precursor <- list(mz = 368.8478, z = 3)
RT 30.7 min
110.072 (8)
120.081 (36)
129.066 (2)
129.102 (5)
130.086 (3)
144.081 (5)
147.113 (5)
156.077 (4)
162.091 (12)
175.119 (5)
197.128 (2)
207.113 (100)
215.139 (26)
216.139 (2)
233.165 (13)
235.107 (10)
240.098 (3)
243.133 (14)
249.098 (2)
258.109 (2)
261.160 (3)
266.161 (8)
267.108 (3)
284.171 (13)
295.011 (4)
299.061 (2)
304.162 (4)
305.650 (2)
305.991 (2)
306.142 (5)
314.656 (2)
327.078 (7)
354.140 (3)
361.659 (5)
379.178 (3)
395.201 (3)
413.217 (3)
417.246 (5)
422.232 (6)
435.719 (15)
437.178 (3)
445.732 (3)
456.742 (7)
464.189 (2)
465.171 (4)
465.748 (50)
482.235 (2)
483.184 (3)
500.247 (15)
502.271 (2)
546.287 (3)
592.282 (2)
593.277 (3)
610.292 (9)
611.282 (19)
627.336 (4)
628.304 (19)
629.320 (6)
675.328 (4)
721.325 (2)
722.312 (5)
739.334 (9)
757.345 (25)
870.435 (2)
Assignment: SFLEQSEHK
Match confidence: 99%
Elemental formula: C48H73N13O17 | Calculated mass: 1103.5247 Da | Precursor error: -2.9 ppm | Explained intensity: 70% | Source protein: BRCA1-A complex subunit RAP80 (UIMC1, Q96RL1)
Peak identities: 110.07: H immonium; 120.08: F immonium; 129.10: y1-H2O; 130.09: y1-NH3; 147.11: y1; 207.11: y3^2; 215.14: int. LE-CO; 216.14: int. LE-CO+i; 233.17: int. FL-CO; 235.11: b2; 240.10: int. EQ-H2O; 243.13: int. LE; 249.10: int. EH-H2O; 258.11: int. EQ; 261.16: int. FL; 266.16: y2-H2O; 267.11: int. EH; 284.17: y2; 305.65: y5-H2O^2; 306.14: y5-NH3^2; 314.66: y5^2; 354.14: int. SEH; 379.18: y6^2; 395.20: y3-H2O; 413.22: y3; 435.72: y7^2; 482.24: y4-H2O; 500.25: y4; 610.29: y5-H2O; 611.28: y5-NH3; 628.30: y5; 739.33: y6-H2O; 757.35: y6; 870.44: y7

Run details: This sample is of Homo sapiens origin. Fragmentation method: HCD.